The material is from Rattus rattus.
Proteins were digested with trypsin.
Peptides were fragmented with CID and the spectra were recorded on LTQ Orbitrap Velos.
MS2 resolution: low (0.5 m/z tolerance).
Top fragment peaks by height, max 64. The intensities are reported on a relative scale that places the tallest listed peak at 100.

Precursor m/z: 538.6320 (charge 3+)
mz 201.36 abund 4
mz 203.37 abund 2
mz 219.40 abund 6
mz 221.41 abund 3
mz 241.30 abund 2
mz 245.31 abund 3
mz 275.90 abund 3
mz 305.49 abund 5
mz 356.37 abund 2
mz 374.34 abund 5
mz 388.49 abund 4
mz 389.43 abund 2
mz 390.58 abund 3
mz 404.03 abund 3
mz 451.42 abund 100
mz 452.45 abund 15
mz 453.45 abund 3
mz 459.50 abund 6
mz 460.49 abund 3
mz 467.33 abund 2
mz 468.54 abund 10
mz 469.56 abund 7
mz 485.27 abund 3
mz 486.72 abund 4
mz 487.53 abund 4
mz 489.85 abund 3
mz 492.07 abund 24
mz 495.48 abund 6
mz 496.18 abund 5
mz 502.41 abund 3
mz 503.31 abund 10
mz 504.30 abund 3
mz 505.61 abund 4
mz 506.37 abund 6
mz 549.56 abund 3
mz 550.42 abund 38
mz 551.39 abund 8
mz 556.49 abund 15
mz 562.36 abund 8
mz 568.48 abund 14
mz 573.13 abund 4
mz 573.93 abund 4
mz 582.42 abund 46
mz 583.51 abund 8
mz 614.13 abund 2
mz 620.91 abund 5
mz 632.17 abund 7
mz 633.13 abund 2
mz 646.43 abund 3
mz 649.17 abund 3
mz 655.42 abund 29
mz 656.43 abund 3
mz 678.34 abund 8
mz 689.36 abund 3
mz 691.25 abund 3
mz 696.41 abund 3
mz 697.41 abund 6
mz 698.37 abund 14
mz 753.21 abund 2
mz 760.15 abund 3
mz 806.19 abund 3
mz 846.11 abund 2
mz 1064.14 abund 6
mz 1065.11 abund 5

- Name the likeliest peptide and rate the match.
  (ac)-SEDEEK(itraq8)VK(itraq8)
P(correct): 99%

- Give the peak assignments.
  451.42 y1+ +K(itraq8), 550.42 y2+ +V, 492.07 y3++ +K(itraq8), 556.49 y4++ +E, 620.91 y5++ +E, 678.34 y6++ +D, 374.34 b3+ +(ac)-SED, 503.31 b4+ +E, 632.17 b5+ +E, 582.42 b7++ +K(itraq8)V, 452.45 y1+ isotope, 504.30 b4+ isotope, 551.39 y2+ isotope, 633.13 b5+ isotope

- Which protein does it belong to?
  Syntaxin-17 (Stx17, Q9Z158, Rattus norvegicus), residues 2 to 9.